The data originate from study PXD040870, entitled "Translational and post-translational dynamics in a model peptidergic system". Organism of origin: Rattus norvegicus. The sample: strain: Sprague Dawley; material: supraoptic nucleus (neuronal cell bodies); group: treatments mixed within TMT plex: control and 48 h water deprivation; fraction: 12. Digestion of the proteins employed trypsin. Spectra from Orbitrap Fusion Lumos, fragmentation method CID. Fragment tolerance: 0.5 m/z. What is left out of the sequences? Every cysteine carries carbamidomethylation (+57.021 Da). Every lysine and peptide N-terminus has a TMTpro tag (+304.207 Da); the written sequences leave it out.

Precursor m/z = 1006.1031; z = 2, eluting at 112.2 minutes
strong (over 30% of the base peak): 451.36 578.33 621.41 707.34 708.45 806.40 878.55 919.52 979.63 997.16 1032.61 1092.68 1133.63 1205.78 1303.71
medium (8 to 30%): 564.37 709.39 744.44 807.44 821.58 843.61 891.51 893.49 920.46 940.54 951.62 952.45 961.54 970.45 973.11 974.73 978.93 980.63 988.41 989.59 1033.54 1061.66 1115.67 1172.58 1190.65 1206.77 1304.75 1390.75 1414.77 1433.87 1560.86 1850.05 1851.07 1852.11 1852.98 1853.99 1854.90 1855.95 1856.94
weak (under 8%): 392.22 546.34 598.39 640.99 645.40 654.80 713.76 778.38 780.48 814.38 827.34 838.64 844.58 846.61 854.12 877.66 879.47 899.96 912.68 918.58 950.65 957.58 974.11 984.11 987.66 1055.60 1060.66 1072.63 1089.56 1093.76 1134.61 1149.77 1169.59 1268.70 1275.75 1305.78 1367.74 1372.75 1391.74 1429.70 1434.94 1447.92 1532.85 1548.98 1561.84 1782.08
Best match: SADEVLITGISGLK [high, 99%]
Modified residues: only the fixed ones
Precursor error: +2.9 ppm
Explained intensity: 70%
Bond coverage: 13 of 13
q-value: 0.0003
Order not fixed by the main ion series: none
Peak annotations:
m/z 451.36: y1
m/z 564.37: y2
m/z 621.41: y3
m/z 708.45: y4
m/z 821.58: y5
m/z 878.55: y6
m/z 979.63: y7
m/z 1092.68: y8
m/z 1205.78: y9
m/z 1433.87: y11
m/z 1548.98: y12
m/z 392.22: b1
m/z 578.33: b3
m/z 707.34: b4
m/z 806.40: b5
m/z 919.52: b6
m/z 1032.61: b7
m/z 1133.63: b8
m/z 1190.65: b9
m/z 1303.71: b10
m/z 1390.75: b11
m/z 1447.92: b12
m/z 1560.86: b13
m/z 546.34: y2-H2O
m/z 961.54: y7-H2O
m/z 1115.67: b8-H2O
m/z 1172.58: b9-H2O
m/z 1372.75: b11-H2O
m/z 1429.70: b12-H2O
m/z 778.38: a5
m/z 891.51: a6
m/z 1275.75: a10
m/z 1532.85: a13
m/z 997.16: p-H2O 2+
m/z 709.39: y4 isotope
m/z 807.44: b5 isotope
m/z 879.47: y6 isotope
m/z 920.46: b6 isotope
m/z 980.63: y7 isotope
m/z 1033.54: b7 isotope
m/z 1093.76: y8 isotope
m/z 1134.61: b8 isotope
m/z 1206.77: y9 isotope
m/z 1391.74: b11 isotope
m/z 1434.94: y11 isotope
m/z 1561.84: b13 isotope